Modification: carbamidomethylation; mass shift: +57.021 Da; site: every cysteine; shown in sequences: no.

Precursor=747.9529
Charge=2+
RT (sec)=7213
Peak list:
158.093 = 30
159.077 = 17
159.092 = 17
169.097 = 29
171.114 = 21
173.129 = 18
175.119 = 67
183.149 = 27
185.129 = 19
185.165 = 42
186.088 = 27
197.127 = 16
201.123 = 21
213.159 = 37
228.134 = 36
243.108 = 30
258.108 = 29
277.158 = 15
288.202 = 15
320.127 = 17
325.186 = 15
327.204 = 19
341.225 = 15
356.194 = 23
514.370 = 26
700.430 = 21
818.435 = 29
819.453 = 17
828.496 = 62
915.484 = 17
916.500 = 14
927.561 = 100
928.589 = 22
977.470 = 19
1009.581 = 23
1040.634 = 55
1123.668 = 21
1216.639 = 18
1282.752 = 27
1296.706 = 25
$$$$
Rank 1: VLNQLVQADILLR [0.99]
PTMs: none; Monoisotopic mass: 1493.8930 Da; Precursor mass error: -1.1 ppm; Matched intensity: 54%; Bond coverage: 9 of 12; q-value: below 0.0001; Protein: Ferric uptake regulation protein (fur, Q1LB71); Position in protein: 63-75; Residues the ladder does not order: V1-L2, A8-D9
Assigned peaks: {"927.561": "y8", "175.119": "y1", "828.496": "y7", "1040.634": "y9", "185.165": "a2", "213.159": "b2", "228.134": "internal LN", "158.093": "y1-17", "243.108": "internal NQ", "1282.752": "y11", "514.370": "y4", "356.194": "internal LNQ", "700.430": "y6", "327.204": "b3", "288.202": "y2"}

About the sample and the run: The sample comes from Cupriavidus metallidurans CH34. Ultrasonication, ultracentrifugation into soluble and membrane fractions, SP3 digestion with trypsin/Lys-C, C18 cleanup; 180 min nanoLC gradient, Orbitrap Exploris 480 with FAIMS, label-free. Sample details: medium: Tris-buffered mineral salt medium with sodium gluconate. The proteins underwent trypsin digestion. The fragmentation method was HCD, and the measurements were made on Orbitrap Exploris 480.